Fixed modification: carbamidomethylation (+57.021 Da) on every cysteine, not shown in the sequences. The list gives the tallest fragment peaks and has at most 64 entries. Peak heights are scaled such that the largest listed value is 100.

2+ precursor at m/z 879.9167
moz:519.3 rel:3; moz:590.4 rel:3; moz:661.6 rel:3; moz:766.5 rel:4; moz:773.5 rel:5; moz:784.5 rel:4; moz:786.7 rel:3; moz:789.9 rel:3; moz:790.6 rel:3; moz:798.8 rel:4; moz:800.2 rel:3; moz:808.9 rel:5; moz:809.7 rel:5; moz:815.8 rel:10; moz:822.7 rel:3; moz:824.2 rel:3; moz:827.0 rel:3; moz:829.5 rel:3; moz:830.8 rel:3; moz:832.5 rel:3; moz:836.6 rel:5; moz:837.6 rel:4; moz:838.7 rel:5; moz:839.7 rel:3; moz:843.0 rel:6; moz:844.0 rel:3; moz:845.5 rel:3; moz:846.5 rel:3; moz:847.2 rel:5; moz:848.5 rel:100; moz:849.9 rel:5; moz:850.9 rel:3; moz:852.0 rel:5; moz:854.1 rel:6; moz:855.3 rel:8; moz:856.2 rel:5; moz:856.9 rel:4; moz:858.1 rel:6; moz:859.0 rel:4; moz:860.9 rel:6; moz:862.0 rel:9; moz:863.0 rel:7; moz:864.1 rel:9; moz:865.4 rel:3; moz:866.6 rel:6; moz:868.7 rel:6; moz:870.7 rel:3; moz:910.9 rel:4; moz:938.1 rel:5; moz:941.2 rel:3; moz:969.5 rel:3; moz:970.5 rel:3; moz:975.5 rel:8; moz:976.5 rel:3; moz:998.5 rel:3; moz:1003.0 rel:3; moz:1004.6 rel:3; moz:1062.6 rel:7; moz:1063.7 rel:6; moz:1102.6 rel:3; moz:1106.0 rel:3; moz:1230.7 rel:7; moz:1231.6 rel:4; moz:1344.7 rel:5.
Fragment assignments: y5 = 519.3; y6 +A = 590.4; y7 +A = 661.6; y8 +E = 790.6; y10 +GQ = 975.5; y11 +S = 1062.6; y13 +PA = 1230.7; y15 +GG = 1344.7; b11 = 784.5; b13 +GQ = 969.5; b11-H2O = 766.5; y10 13C = 976.5; y13 13C = 1231.6
Best match: AAAGGSGGPASGQEAATAEAK
Match confidence: probable, 90%
Theoretical neutral mass: 1757.8180 Da; Mass error: +0.5 ppm; Share of listed intensity explained: 15%; Cleavages seen: 8 of 20; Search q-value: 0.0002; Protein: Uncharacterized protein (CHLRE_10g430850v5, A0A2K3D9V7); Protein positions: 96-116

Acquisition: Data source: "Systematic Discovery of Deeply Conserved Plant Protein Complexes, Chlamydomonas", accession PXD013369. Sampled organism(s): Chlamydomonas reinhardtii. Recorded for this sample: run type: fraction series; strain: UTEX 2337 (cell wall-less); material: whole cells; extract: nuclear extract (CelLytic PN kit); method: size exclusion fractionation (BioSep-SEC-s4000), Orbitrap Fusion; fraction: 27. Digestion was done with trypsin. MS2 resolution: low (0.5 m/z tolerance).